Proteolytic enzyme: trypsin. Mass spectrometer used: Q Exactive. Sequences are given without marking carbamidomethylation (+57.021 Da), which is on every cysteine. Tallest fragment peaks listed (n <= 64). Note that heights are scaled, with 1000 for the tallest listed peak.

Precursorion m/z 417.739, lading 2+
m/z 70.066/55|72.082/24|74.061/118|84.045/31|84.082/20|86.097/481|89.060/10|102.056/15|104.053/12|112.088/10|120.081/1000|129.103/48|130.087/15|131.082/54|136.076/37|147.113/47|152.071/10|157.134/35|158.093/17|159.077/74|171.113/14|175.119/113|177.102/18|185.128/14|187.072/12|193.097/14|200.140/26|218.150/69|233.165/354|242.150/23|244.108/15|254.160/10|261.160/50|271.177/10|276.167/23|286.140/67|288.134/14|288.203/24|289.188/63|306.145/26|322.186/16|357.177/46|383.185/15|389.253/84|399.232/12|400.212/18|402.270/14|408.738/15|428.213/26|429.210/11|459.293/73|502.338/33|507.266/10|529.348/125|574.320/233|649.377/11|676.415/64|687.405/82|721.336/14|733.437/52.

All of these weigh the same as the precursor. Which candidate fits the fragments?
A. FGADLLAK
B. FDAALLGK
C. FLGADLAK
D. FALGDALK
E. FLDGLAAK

Option E: FLDGLAAK.

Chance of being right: 0.99
Annotated peaks:
y1+: 147.113
y2+: 218.150
y3+: 289.188
y4+: 402.270
y5+: 459.293
y6+: 574.320
y7+: 687.405
b2+: 261.160
y1-H2O+: 129.103
y1-NH3+: 130.087
y2-H2O+: 200.140
y3-H2O+: 271.177
a2+: 233.165
precursor-H2O++: 408.738
internal LA-CO: 157.134
internal GL: 171.113
internal LA: 185.128
internal GLA: 242.150
internal LDG: 286.140
internal DGLA: 357.177
immonium K-NH3: 84.082
immonium L/I: 86.097
immonium F: 120.081